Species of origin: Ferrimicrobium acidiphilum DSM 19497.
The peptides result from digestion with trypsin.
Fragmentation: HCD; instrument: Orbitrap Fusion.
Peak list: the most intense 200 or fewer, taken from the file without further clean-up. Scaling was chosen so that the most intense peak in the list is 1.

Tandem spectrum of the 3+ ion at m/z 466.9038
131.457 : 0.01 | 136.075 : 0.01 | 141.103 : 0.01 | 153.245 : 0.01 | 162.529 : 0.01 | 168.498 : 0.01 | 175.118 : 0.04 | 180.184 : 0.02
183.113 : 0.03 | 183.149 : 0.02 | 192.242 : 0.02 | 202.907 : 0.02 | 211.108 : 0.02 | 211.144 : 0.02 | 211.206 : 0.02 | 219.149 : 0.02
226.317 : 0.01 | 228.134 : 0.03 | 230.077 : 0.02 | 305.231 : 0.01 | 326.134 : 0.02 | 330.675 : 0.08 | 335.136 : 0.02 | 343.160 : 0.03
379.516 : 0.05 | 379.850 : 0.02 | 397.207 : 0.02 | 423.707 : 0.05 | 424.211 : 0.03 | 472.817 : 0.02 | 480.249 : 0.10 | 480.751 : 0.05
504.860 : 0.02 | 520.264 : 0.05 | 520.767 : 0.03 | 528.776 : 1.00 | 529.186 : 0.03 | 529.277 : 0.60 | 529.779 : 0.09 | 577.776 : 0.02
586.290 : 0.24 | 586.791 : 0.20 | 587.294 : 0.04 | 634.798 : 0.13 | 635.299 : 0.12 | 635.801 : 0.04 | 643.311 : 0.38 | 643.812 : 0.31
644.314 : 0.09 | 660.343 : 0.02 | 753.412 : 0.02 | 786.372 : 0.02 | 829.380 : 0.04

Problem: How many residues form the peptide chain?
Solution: Peptide length = 12 residues.

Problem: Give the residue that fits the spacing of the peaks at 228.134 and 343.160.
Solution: The peaks are 115.026 apart, matching aspartate (D) with residue mass 115.027.

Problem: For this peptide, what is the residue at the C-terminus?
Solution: R (arginine).

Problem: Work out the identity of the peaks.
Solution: 175.118 y1, 183.149 internal PL-CO, 211.108 b2-NH3, 211.144 internal PL, 228.134 b2, 230.077 internal ND, 326.134 b3-NH3, 330.675 y5++, 343.160 b3, 397.207 internal DPLA, 423.707 y7++, 424.211 y7++ M+1, 480.249 y8++, 480.751 y8++ M+1, 520.264 y9-NH3++, 520.767 y9-NH3++ M+1, 528.776 y9++, 529.277 y9++ M+1, 529.779 y9++ M+2, 577.776 y10-NH3++, 586.290 y10++, 586.791 y10++ M+1, 587.294 y10++ M+2, 634.798 y11-NH3++, 635.299 y11-NH3++ M+1, 635.801 y11-NH3++ M+2, 643.311 y11++, 643.812 y11++ M+1, 644.314 y11++ M+2, 660.343 y5, 829.380 y7-NH3

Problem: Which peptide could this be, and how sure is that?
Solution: INDPLADAERER
Match probability: 0.99